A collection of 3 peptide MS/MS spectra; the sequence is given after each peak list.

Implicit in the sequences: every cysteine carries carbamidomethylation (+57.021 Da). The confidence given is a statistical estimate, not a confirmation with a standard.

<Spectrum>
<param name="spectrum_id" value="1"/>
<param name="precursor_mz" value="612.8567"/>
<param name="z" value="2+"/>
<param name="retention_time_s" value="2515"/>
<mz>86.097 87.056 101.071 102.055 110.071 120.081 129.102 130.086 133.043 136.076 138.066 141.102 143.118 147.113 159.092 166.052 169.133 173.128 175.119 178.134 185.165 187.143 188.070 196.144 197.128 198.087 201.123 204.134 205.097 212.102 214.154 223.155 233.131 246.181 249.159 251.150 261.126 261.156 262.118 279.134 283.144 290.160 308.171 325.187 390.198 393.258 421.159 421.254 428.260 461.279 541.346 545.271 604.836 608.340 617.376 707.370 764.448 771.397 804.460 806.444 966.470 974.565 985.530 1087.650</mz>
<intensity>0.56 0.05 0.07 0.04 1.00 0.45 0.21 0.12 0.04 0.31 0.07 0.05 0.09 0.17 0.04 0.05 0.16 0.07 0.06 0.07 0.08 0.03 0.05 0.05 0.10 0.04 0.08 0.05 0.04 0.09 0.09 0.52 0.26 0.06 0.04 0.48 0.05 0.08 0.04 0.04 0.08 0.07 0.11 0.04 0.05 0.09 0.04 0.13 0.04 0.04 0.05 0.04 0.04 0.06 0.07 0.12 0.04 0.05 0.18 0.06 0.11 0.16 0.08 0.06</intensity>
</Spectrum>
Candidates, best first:
  HLGLPVFNTVK: very strong
Modifications: none; Calculated monoisotopic mass: 1223.7026 Da; Precursor error: -3.1 ppm
Interpreted peaks: 86.10 L/I immonium | 87.06 N immonium | 110.07 H immonium | 120.08 F immonium | 129.10 y1-H2O | 130.09 y1-NH3 | 147.11 y1 | 169.13 internal PV-CO | 173.13 internal TV-CO | 197.13 internal PV | 201.12 internal TV | 223.16 a2 | 246.18 y2 | 251.15 b2 | 262.12 internal FN | 290.16 b3-H2O | 308.17 b3 | 393.26 a4 | 421.25 b4 | 608.34 y5 | 617.38 b6 | 764.45 b7 | 804.46 y7 | 974.57 y9 | 1087.65 y10

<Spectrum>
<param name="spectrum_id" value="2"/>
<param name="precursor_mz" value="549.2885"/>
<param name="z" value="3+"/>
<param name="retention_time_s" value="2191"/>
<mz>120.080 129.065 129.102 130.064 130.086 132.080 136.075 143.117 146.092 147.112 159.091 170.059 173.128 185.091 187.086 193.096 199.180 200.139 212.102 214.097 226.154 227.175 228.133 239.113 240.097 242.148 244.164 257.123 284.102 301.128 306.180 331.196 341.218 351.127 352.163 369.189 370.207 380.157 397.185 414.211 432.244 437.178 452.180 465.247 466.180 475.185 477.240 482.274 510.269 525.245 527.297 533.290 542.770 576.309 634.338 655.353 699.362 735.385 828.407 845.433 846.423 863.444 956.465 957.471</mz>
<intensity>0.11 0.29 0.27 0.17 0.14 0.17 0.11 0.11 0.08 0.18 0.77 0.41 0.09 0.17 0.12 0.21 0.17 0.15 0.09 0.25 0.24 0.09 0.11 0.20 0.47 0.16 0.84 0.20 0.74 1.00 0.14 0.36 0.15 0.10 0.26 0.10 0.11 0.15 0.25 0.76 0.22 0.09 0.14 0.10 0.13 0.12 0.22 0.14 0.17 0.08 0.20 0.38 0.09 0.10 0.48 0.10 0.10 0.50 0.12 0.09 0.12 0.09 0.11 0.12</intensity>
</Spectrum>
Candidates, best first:
  WNLLQQQTTTTSPK: very strong
Modifications: none; Calculated monoisotopic mass: 1644.8471 Da; Precursor error: -2.1 ppm
Interpreted peaks: 129.10 y1-H2O | 130.09 y1-NH3 | 147.11 y1 | 159.09 W immonium | 185.09 internal SP | 199.18 internal LL-CO | 200.14 internal NL-CO | 226.15 y2-H2O | 227.18 internal LL | 228.13 internal NL | 242.15 internal LQ | 244.16 y2 | 257.12 internal QQ | 284.10 b2-NH3 | 301.13 b2 | 331.20 y3 | 341.22 internal NLL | 370.21 internal LQQ | 397.19 b3-NH3 | 414.21 b3 | 432.24 y4 | 510.27 b4-NH3 | 527.30 b4 | 533.29 y5 | 634.34 y6 | 655.35 b5 | 735.39 y7 | 845.43 y8-H2O | 846.42 y8-NH3 | 863.44 y8

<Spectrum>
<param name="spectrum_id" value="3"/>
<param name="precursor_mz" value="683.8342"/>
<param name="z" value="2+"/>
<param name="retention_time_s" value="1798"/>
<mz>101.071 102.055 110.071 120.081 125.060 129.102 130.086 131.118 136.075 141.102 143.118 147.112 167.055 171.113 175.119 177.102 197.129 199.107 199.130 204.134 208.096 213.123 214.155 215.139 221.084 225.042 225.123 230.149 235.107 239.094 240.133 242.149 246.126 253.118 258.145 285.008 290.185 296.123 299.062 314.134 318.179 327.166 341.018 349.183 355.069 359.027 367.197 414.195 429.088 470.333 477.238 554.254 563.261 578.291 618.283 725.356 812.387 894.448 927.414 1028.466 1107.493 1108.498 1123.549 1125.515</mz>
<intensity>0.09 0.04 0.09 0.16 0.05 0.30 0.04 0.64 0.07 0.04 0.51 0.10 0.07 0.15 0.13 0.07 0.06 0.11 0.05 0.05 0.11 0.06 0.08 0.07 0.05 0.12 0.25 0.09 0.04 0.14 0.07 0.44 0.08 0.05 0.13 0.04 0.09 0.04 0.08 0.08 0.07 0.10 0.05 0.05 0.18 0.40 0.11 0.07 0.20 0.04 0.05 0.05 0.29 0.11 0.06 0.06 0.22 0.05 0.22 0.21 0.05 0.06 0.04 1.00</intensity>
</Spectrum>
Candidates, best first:
  LQPTDSFTQSSR: very strong
Modifications: none; Calculated monoisotopic mass: 1365.6525 Da; Precursor error: +1.0 ppm
Interpreted peaks: 101.07 Q immonium | 120.08 F immonium | 171.11 internal PT-CO | 175.12 y1 | 199.11 internal PT | 214.16 a2 | 225.12 b2-NH3 | 235.11 internal SF | 242.15 b2 | 296.12 internal PTD-H2O | 314.13 internal PTD | 327.17 internal QPT | 349.18 y3 | 477.24 y4 | 554.25 y10-H2O 2+ | 563.26 y10 2+ | 578.29 y5 | 618.28 y11-H2O 2+ | 725.36 y6 | 812.39 y7 | 927.41 y8 | 1028.47 y9 | 1108.50 y10-NH3 | 1125.52 y10

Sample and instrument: Runs compare knockout and wild-type samples across two acquisition batches. The later batch pairs liver and lung samples from individual knockout and wild-type animals; the earlier batch splits samples into H and L groups. The sample was digested using trypsin. The spectra were recorded with HCD fragmentation.